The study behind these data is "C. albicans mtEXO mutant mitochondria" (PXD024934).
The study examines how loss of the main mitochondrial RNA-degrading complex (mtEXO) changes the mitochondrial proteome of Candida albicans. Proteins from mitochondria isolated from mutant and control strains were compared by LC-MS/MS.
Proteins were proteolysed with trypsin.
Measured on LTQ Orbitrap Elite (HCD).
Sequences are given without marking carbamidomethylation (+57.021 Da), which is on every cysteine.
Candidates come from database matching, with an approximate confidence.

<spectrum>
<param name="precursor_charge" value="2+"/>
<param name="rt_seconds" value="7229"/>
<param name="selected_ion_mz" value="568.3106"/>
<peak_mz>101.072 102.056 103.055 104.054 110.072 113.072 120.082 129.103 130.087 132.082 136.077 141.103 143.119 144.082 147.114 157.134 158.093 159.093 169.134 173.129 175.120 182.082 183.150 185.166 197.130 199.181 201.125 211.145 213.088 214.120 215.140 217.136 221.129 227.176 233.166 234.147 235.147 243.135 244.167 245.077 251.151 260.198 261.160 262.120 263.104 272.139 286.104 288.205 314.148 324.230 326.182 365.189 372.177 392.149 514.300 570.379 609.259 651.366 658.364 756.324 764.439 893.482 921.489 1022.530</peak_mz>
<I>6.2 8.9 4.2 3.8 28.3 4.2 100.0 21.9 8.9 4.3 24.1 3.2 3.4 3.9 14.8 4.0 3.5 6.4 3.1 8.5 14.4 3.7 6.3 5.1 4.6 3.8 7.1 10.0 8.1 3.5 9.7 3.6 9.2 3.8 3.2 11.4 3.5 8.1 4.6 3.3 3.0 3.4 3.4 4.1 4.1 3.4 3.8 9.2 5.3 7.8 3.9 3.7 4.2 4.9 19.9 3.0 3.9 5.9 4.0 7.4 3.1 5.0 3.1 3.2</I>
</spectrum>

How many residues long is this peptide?
Peptide length = 9 residues.

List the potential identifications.
1. IEELHPELR - firm

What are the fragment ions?
immonium H = 110.07 | y4 = 514.30 | y1 = 175.12 | a2 = 215.14 | y2 = 288.21 | immonium E = 102.06 | b2 = 243.14 | y5 = 651.37 | y7 = 893.48 | b3 = 372.18 | y5²⁺ = 326.18 | y1-NH3 = 158.09 | y8 = 1022.53 | y6 = 764.44

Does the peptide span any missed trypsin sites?
It has none.